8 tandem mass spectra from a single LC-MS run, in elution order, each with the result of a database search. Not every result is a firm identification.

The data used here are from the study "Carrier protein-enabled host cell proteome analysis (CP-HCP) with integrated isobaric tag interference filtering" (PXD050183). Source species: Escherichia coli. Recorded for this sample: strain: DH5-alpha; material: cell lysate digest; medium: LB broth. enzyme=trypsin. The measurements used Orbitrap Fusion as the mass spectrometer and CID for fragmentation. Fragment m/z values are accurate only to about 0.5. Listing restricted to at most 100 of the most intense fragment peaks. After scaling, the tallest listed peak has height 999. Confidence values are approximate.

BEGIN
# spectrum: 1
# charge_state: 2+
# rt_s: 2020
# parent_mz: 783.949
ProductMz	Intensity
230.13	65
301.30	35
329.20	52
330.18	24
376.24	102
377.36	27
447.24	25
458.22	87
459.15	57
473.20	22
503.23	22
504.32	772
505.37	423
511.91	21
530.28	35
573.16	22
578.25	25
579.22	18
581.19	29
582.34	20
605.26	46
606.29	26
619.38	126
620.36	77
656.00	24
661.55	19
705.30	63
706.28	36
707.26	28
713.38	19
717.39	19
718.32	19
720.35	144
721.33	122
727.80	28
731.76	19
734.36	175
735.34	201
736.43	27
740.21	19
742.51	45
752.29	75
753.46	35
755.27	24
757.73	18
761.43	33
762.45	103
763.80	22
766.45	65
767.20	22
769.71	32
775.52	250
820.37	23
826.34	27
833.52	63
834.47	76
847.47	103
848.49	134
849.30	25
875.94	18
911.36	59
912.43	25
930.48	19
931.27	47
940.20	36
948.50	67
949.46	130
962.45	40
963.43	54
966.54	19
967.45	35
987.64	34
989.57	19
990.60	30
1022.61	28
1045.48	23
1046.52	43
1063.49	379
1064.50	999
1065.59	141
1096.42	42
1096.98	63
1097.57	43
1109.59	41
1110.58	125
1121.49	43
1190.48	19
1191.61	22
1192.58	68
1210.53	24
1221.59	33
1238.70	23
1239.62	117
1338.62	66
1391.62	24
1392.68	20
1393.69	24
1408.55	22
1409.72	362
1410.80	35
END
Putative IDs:
  [+229.1629]-VEFEITN[+0.9840]GAK[+229.1629] [confident, 99%]
Theoretical neutral mass: 1565.8707 Da | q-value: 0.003
Peak labels: 376.24 [y1 +K[+229.1629]] | 447.24 [y2 +A] | 504.32 [y3 +G] | 619.38 [y4 +N[+0.9840]] | 720.35 [y5 +T] | 833.52 [y6 +I] | 962.45 [y7 +E] | 1109.59 [y8 +F] | 1238.70 [y9 +E] | 329.20 [b1 +[+229.1629]-V] | 458.22 [b2 +E] | 605.26 [b3 +F] | 734.36 [b4 +E] | 847.47 [b5 +I] | 948.50 [b6 +T] | 1063.49 [b7 +N[+0.9840]] | 1191.61 [b9 +GA] | 1221.59 [y9-NH3] | 930.48 [b6-H2O] | 1045.48 [b7-H2O] | 1046.52 [b7-NH3] | 301.30 [a1] | 377.36 [y1 isotope]

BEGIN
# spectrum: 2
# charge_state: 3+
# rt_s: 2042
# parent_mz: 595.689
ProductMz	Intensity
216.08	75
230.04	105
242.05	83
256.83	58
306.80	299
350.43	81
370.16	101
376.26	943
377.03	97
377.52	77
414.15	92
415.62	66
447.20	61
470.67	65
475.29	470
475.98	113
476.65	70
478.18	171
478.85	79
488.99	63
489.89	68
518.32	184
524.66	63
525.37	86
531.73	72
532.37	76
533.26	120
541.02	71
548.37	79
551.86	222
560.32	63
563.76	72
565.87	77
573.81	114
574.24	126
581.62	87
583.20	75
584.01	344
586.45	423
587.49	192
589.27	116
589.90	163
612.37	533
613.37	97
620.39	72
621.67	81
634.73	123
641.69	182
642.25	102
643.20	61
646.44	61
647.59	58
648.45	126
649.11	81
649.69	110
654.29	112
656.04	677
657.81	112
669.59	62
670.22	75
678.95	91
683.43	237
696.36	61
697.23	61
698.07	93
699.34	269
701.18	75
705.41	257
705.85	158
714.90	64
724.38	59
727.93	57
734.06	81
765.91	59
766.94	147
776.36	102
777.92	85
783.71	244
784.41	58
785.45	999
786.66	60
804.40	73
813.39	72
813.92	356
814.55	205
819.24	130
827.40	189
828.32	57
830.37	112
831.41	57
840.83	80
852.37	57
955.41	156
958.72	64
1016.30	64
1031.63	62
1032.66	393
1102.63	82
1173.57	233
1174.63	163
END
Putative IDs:
  [+229.1629]-QEVLQQFAHVK[+229.1629] [confident, 99%]
Theoretical neutral mass: 1784.0350 Da | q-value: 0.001
Peak labels: 376.26 [y1 +K[+229.1629]] | 475.29 [y2 +V] | 612.37 [y3 +H] | 306.80 [y3++] | 683.43 [y4 +A] | 830.37 [y5 +F] | 586.45 [b3 +[+229.1629]-QEV] | 699.34 [b4 +L] | 827.40 [b5 +Q] | 414.15 [b5++] | 955.41 [b6 +Q] | 478.18 [b6++] | 1102.63 [b7 +F] | 551.86 [b7++] | 1173.57 [b8 +A] | 656.04 [b9++ +H] | 705.41 [b10++ or y10-H2O++] | 589.90 [prec-H2O+++] | 613.37 [y3 isotope] | 828.32 [b5 isotope] | 831.41 [y5 isotope] | 1174.63 [b8 isotope]

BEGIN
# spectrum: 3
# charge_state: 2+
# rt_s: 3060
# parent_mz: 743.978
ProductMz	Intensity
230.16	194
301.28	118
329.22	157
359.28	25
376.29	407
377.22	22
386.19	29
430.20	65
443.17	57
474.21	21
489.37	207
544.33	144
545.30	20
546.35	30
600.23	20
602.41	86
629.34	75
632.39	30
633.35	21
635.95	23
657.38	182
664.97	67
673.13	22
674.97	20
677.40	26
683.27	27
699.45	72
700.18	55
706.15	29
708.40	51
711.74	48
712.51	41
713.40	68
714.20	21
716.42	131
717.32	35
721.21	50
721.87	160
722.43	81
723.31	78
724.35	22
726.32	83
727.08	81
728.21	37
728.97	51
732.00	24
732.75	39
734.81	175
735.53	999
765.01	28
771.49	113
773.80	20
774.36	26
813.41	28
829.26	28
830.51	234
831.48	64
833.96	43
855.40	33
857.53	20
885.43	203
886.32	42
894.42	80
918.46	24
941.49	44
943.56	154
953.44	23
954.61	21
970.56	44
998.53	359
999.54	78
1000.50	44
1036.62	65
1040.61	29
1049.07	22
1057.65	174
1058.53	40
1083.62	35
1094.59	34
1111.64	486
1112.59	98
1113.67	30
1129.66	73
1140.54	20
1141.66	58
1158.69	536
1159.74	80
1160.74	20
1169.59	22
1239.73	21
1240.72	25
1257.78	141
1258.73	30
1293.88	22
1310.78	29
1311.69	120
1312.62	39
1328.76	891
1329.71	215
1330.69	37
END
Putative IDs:
  [+229.1629]-VTNLNNLIK[+229.1629] [confident, 99%]
Theoretical neutral mass: 1485.9285 Da | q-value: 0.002
Peak labels: 376.29 [y1 +K[+229.1629]] | 489.37 [y2 +I] | 602.41 [y3 +L] | 716.42 [y4 +N] | 830.51 [y5 +N] | 943.56 [y6 +L] | 1057.65 [y7 +N] | 1158.69 [y8 +T] | 329.22 [b1 +[+229.1629]-V] | 430.20 [b2 +T] | 544.33 [b3 +N] | 657.38 [b4 +L] | 771.49 [b5 +N] | 885.43 [b6 +N] | 998.53 [b7 +L] | 1111.64 [b8 +I] | 699.45 [y4-NH3] | 1040.61 [y7-NH3] | 1141.66 [y8-NH3] | 1094.59 [b8-NH3] | 301.28 [a1] | 857.53 [a6] | 970.56 [a7] | 1083.62 [a8] | 734.81 [prec-H2O++] | 377.22 [y1 isotope] | 545.30 [b3 isotope] | 717.32 [y4 isotope] | 831.48 [y5 isotope] | 886.32 [b6 isotope] | 999.54 [b7 isotope] | 1058.53 [y7 isotope] | 1112.59 [b8 isotope] | 1159.74 [y8 isotope]

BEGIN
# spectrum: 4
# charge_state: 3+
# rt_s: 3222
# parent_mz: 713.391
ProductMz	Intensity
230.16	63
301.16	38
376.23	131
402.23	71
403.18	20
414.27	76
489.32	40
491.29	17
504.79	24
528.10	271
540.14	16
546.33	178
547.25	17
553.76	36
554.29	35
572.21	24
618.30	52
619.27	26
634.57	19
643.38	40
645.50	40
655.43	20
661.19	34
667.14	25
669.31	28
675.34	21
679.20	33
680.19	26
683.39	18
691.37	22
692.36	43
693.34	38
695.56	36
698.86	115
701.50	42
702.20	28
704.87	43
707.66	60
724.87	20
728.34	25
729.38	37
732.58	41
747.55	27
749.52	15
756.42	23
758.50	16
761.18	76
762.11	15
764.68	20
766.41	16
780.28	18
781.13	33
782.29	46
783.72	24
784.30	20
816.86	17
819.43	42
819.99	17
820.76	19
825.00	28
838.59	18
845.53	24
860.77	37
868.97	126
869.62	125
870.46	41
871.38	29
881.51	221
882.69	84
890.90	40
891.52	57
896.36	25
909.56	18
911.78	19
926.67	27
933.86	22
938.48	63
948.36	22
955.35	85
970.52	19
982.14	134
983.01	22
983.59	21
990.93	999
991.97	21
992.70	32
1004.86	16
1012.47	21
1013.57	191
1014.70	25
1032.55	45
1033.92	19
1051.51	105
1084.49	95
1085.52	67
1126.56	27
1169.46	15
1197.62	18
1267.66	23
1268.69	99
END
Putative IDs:
  [+229.1629]-GDVAALNVDALTENQK[+229.1629] and a sodium ion in place of a proton (+21.982 Da), position not fixed by the fragments [fairly confident, 90%]
Peak labels: 376.23 [y1 +K[+229.1629]] | 618.30 [y3 +NQ] | 983.59 [y6 +LTE[+21.9819]] | 528.10 [y7++ +A] | 819.43 [y13++] | 868.97 [y14++ +V] | 402.23 [b2 +[+229.1629]-GD] | 572.21 [b4 +VA] | 643.38 [b5 +A] | 756.42 [b6 +L] | 1084.49 [b9 +NVD] | 554.29 [b4-H2O] | 1268.69 [b11 or y9] | 403.18 [b2 isotope] | 619.27 [y3 isotope] | 1085.52 [b9 isotope]

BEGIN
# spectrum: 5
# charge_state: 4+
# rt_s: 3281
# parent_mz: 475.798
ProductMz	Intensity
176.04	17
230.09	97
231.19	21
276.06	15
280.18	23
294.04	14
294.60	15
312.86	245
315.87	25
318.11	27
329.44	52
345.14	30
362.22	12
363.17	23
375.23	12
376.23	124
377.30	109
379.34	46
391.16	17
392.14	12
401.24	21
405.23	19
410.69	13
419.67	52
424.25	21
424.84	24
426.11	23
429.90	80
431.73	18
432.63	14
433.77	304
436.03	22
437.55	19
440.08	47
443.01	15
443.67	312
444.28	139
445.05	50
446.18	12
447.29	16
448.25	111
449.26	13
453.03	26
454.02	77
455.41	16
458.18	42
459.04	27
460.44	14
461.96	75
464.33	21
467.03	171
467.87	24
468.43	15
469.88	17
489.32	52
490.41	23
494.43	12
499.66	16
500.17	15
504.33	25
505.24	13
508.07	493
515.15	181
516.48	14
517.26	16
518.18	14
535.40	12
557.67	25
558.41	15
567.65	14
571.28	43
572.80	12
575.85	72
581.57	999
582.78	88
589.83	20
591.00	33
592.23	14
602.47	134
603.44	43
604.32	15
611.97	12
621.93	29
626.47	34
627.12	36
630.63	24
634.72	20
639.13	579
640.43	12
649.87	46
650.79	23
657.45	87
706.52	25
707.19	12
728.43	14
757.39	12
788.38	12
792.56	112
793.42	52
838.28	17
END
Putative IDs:
  [+229.1629]-K[+229.1629]AVEFQDILK[+229.1629] plus a sodium ion in place of a proton (+21.982 Da), site not determined [fairly confident, 90%]
Peak labels: 376.23 [y1 +K[+229.1629]] | 489.32 [y2 +L] | 602.47 [y3 +I] | 508.07 [y6++ +FQD[+21.9819]] | 621.93 [y8++ +VE] | 657.45 [y9++ +A] | 443.67 [b4++] | 581.57 [b6++ +FQ] | 649.87 [b7++ +D[+21.9819]] | 706.52 [b8++ +I] | 603.44 [y3 isotope]

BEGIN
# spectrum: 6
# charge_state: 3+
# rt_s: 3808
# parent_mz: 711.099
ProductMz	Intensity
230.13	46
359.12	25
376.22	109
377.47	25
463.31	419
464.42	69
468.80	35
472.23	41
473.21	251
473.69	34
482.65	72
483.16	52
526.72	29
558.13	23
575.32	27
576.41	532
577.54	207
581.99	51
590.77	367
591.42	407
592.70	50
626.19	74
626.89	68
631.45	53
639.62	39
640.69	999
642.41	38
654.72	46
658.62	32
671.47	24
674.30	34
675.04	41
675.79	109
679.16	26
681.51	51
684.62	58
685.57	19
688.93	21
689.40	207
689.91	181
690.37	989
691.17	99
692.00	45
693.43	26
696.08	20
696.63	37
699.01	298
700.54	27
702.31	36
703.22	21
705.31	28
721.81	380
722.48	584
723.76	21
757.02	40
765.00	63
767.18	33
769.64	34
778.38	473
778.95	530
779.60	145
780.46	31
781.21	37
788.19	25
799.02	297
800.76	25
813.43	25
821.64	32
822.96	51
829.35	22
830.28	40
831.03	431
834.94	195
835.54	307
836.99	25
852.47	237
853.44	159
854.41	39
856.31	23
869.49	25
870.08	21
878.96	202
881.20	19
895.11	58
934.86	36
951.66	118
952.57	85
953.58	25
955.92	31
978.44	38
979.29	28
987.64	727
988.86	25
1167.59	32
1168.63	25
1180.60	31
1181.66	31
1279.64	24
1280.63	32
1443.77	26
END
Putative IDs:
  [+229.1629]-TK[+229.1629]FESEVYILSK[+229.1629] [confident, 99%]
Theoretical neutral mass: 2130.2545 Da | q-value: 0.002
Peak labels: 376.22 [y1 +K[+229.1629]] | 463.31 [y2 +S] | 576.41 [y3 +L] | 689.40 [y4 +I] | 852.47 [y5 +Y] | 951.66 [y6 +V] | 1167.59 [y8 +SE] | 1443.77 [y10 +FE] | 722.48 [y10++] | 835.54 [b3 +[+229.1629]-TK[+229.1629]F] | 1180.60 [b6 +ESE] | 590.77 [b6++] | 640.69 [b7++ +V] | 721.81 [b8++ +Y] | 778.38 [b9++ +I] | 834.94 [b10++ +L] | 878.96 [b11++ +S] | 464.42 [y2 isotope] | 577.54 [y3 isotope] | 853.44 [y5 isotope] | 952.57 [y6 isotope] | 1168.63 [y8 isotope]

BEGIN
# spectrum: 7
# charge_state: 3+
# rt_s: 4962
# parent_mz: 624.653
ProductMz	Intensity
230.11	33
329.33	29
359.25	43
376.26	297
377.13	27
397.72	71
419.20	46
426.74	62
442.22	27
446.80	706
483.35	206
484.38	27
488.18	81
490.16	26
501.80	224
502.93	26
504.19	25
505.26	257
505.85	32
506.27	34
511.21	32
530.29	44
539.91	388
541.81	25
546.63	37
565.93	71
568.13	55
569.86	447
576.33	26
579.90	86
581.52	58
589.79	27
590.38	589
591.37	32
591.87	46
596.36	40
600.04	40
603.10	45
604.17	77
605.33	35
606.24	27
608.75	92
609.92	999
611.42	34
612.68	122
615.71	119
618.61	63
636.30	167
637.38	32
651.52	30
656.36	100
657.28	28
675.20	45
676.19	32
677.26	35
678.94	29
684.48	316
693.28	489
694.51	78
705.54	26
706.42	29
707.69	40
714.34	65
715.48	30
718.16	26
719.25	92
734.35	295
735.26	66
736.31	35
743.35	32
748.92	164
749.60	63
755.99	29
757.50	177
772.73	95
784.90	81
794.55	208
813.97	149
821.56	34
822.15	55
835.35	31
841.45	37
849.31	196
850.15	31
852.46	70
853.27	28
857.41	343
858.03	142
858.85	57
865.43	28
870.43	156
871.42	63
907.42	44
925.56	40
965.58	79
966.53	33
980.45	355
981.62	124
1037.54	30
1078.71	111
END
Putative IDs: unassigned

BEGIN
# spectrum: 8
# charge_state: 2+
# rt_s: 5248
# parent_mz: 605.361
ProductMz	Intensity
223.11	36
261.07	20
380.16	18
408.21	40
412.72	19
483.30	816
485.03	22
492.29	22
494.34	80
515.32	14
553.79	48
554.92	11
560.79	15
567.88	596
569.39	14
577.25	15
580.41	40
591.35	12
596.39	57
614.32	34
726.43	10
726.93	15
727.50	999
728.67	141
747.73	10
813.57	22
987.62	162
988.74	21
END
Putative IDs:
  [+229.1629]-ITAVIPYFG [confident, 99%]
Theoretical neutral mass: 1208.7008 Da | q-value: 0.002
Peak labels: 223.11 [y2 +FG] | 483.30 [y4 +PY] | 515.32 [b3 +[+229.1629]-ITA] | 614.32 [b4 +V] | 727.50 [b5 +I] | 987.62 [b7 +PY] | 728.67 [b5 isotope] | 988.74 [b7 isotope]